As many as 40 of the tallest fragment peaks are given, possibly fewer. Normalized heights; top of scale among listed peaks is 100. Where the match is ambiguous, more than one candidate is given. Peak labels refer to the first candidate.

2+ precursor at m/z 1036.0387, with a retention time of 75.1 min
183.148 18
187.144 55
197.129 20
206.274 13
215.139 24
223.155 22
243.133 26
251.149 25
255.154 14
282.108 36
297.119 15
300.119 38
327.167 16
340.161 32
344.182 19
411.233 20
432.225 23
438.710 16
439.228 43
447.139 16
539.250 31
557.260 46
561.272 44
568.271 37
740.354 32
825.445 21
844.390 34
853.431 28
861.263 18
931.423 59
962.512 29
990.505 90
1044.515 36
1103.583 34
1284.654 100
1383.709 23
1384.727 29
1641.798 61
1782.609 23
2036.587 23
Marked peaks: 1284.654 -> y(13); 187.144 -> a(2); 557.260 -> b(6)-H2O; 439.228 -> internal-PGGGAV; 340.161 -> internal-PGGGA; 215.139 -> b(2); 1383.709 -> y(14); 432.225 -> y(3); 197.129 -> b(2)-H2O; 344.182 -> b(3)
Matches:
* TLESGSIVPGGGAVETALHIY, very likely, 85%
Mods: none
Chemical formula: C92H147N23O31
Theoretical neutral mass: 2070.0633 Da
Bond coverage: 5 of 20
Protein: T-complex protein 1 subunit alpha (MMYC01_207172, A0A175VZS3)
Protein's organism: Madurella mycetomatis
Neutral mass: 2070.063 Da
Specificity: one end was not made by the enzyme
Order not shown by the fragments: T1-L2, S4-I7, P9-L18, H19-Y21

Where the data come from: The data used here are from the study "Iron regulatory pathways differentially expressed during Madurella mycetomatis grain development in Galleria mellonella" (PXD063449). Organism of origin: Madurella mycetomatis. The sample: strain: MM55; material: mycelia; treatment: iron limitation; time: 7 days; medium: iron-deplete yeast nitrogen base with glucose and glutamine, pH 6.5; extract: SDS lysate, FASP tryptic digest. The peptides result from digestion with trypsin. Acquisition: HCD on Q Exactive.